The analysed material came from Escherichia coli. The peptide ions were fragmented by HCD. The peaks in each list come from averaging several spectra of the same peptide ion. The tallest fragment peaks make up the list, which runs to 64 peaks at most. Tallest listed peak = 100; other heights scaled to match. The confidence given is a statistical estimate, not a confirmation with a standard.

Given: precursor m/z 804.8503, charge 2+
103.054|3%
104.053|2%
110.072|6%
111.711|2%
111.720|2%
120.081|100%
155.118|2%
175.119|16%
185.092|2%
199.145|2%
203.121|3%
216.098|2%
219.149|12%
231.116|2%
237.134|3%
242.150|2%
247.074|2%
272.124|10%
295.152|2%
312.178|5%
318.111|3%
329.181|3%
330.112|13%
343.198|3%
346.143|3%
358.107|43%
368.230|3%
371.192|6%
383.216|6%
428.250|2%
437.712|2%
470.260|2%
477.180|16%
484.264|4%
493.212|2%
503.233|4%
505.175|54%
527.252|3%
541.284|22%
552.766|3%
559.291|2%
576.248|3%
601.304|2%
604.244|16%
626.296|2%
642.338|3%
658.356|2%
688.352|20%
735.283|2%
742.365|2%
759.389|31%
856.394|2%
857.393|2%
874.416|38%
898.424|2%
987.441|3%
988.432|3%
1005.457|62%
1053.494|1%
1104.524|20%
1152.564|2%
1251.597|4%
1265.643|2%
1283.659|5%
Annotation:
- y1 +R, 175.119
- y2 +H, 312.178
- y3 +A, 383.216
- y4 +T, 484.264
- y5 +G, 541.284
- y6 +F, 688.352
- y7 +A, 759.389
- y8 +D, 874.416
- y8 2+, 437.712
- y9 +M, 1005.457
- y9 2+, 503.233
- y10 +V, 1104.524
- y10 2+, 552.766
- y11 +F, 1251.597
- y11 2+, 626.296
- b3 +C(+39.99)DV, 358.107
- b4 +F, 505.175
- b5 +V, 604.244
- b6 +M, 735.283
- y2-NH3, 295.152
- y7-NH3, 742.365
- y7-H2O 2+, 371.192
- y8-NH3, 857.393
- y9-H2O, 987.441
- y9-NH3, 988.432
- a3, 330.112
- a4, 477.180
- a5, 576.248
- internal VM-CO, 203.121
- internal VM, 231.116
- internal MD, 247.074
- internal MDA, 318.111
- internal VMD, 346.143
- internal FVMD, 493.212
- Imm-M, 104.053
- Imm-H, 110.072
- Imm-F, 120.081
Plausible peptides: {"C(+39.99)DVFVMDAFGTAHR": "secure, 99%"}
Mods: cyclised carbamidomethylation on C1 | From protein: Phosphoglycerate kinase (pgk, P0A799) | Taxon: Escherichia coli | Stretches of unproven order: C1-V3